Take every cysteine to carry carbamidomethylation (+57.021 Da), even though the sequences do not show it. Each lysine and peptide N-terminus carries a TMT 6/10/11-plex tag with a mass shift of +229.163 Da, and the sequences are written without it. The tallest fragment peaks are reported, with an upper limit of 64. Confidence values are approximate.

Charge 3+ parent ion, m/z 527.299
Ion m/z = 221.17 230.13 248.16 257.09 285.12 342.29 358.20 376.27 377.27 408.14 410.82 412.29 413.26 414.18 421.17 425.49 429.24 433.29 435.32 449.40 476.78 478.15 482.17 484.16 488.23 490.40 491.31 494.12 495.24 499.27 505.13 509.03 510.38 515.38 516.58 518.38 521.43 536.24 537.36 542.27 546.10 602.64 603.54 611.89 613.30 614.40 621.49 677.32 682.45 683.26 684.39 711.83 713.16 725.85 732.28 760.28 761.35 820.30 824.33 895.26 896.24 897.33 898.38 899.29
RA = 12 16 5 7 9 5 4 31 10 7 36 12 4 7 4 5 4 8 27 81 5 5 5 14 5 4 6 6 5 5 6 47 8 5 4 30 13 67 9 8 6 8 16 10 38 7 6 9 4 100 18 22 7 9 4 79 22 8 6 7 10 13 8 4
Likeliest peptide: QALAFHFCK - 0.99
Modifications: only the fixed ones
Calculated mass: 1578.8746 Da
Share of listed intensity explained: 61%
Cleavages seen: 8 of 8
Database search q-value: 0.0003
Protein match: Ankyrin repeat domain-containing protein 50 (ANKRD50, Q9ULJ7)
Taxon: Homo sapiens
Order not shown by the fragments: none
Peak annotations:
- y1, 376.27
- y1 isotope, 377.27
- y4^2+, 410.82
- b2-NH3, 412.29
- b2-NH3 isotope, 413.26
- b2, 429.24
- b6^2+, 449.40
- y5^2+, 484.16
- precursor-H2O^3+, 521.43
- y2, 536.24
- y2 isotope, 537.36
- b3, 542.27
- y8^2+, 611.89
- b4, 613.30
- b4 isotope, 614.40
- y3, 683.26
- y3 isotope, 684.39
- b5, 760.28
- b5 isotope, 761.35
- y4, 820.30
- b6, 897.33
- b6 isotope, 898.38

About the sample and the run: Sample from Homo sapiens. Experimental condition: material: cells (streptavidin-enriched proximity-labeled proteins); genotype: doxycycline-inducible AT1R-APEX overexpression; extract: biotin-streptavidin enrichment; method: TMT multiplexed labeling, Orbitrap. Proteolytic enzyme: trypsin. Ion dissociation was performed by CID. MS2 resolution: low (0.5 m/z tolerance).